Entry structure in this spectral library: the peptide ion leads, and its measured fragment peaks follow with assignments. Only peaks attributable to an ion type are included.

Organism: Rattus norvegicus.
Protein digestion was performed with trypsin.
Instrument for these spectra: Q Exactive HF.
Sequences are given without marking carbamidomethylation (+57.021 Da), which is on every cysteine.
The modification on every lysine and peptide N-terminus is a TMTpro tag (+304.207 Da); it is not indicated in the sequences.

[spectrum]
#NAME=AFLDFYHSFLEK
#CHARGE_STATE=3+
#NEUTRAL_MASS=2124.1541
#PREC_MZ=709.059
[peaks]
* m_z 110.0713; height 939; label imm H
* m_z 120.0808; height 999; label imm F
* m_z 136.0757; height 522; label imm Y
* m_z 305.2144; height 198; label whole tag
* m_z 348.2567; height 141; label a1
* m_z 376.2516; height 103; label b1
* m_z 451.3201; height 758; label y1
* m_z 523.3203; height 161; label b2
* m_z 580.3625; height 199; label y2
* m_z 636.4053; height 74; label b3
* m_z 693.4469; height 196; label y3
* m_z 751.4316; height 565; label b4
* m_z 840.5150; height 205; label y4
* m_z 870.5046; height 83; label a5
* m_z 898.4991; height 454; label b5
* m_z 927.5476; height 311; label y5
* m_z 1033.5668; height 135; label a6
* m_z 1061.5638; height 464; label b6
* m_z 1064.6040; height 85; label y6
* m_z 1198.6185; height 100; label b7
* m_z 1267.6407; height 147; label b8-H2O
* m_z 1285.6543; height 132; label b8
* m_z 1414.7101; height 88; label b9-H2O
Confidence: 99%